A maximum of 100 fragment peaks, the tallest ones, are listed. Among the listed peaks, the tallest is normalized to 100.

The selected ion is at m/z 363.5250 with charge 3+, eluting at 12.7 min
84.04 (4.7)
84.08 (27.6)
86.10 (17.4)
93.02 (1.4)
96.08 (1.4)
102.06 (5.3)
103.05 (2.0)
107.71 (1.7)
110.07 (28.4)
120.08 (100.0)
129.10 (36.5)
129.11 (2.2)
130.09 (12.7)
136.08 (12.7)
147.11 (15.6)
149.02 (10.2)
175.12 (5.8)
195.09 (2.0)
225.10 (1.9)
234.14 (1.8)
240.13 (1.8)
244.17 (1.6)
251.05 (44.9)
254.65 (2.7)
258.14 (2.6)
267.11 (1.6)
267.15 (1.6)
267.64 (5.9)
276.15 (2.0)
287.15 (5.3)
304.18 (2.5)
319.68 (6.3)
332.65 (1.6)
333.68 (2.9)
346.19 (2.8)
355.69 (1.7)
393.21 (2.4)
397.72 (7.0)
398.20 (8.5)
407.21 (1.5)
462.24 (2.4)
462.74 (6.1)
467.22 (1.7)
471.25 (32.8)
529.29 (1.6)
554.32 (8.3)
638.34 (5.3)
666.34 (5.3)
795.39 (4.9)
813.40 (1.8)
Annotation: 147.11 = y1 +K | 276.15 = y2 +E | 397.72 = y6^2+ | 471.25 = y7^2+ +F | 813.40 = b6 | 407.21 = b6^2+ | 129.10 = y1-H2O | 130.09 = y1-NH3 | 258.14 = y2-H2O | 462.24 = y7-H2O^2+ | 462.74 = y7-NH3^2+ | 795.39 = b6-H2O | 398.20 = b6-H2O^2+ | 267.15 = a2 | 267.11 = HE internal | 304.18 = FR internal | 529.29 = FRPQ internal | 84.04 = imm. E-H2O | 84.08 = imm. K-NH3 | 102.06 = imm. E | 110.07 = imm. H | 120.08 = imm. F | 129.11 = imm. R
Top hit: FFRPQHEK
Certainty: 0.98
PTMs: none
Elemental formula: C51H73N15O12
Calculated mass: 1087.5563 Da
Precursor error: -2.9 ppm
Matched intensity: 66%
Cleavages seen: 4 of 7
Protein match: DNA damage-binding protein 1 (A0A7M7LMT6)
Residues whose order the peaks leave open: R3-H6

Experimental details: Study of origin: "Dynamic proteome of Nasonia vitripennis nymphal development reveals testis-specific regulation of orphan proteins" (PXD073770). Sample origin: Nasonia vitripennis. Peptides were produced with trypsin as the protease. Mass spectrometer used: Q Exactive HF.